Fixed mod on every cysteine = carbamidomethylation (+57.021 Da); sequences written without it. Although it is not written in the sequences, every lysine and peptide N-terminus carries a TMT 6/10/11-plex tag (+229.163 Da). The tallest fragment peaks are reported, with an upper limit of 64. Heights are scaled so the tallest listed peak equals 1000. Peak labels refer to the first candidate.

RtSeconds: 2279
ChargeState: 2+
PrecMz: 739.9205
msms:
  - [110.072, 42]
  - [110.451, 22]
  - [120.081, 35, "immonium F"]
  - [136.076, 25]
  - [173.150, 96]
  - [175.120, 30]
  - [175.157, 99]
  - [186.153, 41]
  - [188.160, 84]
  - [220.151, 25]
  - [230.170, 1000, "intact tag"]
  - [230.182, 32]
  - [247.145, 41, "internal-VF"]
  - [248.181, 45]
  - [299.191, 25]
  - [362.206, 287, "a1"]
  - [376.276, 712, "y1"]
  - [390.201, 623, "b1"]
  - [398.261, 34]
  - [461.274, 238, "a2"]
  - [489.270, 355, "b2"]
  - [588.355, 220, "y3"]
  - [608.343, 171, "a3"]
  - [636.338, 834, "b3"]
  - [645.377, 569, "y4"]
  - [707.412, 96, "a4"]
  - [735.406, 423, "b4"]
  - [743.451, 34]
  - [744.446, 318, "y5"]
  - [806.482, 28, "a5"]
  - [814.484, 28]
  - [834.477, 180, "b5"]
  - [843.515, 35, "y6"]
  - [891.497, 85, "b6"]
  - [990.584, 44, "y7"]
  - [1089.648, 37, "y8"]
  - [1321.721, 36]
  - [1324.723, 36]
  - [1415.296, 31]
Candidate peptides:
#1 CVFVVGPDK (0.99)
Formula: C62[13C]8H113N13[15N]2O17S; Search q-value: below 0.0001; Source protein: Peroxiredoxin-6 (prdx6, Q6PBK9); Residues: 132-140; Organism: Danio rerio

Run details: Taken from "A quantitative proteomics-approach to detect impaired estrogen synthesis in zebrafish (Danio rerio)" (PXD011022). The specimen is from Danio rerio. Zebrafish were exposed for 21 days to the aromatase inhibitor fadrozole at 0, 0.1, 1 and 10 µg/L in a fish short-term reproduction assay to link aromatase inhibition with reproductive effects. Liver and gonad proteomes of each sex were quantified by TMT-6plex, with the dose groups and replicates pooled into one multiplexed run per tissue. The sample: material: testis; time: 21 days exposure. Protease: trypsin. The data come from Q Exactive.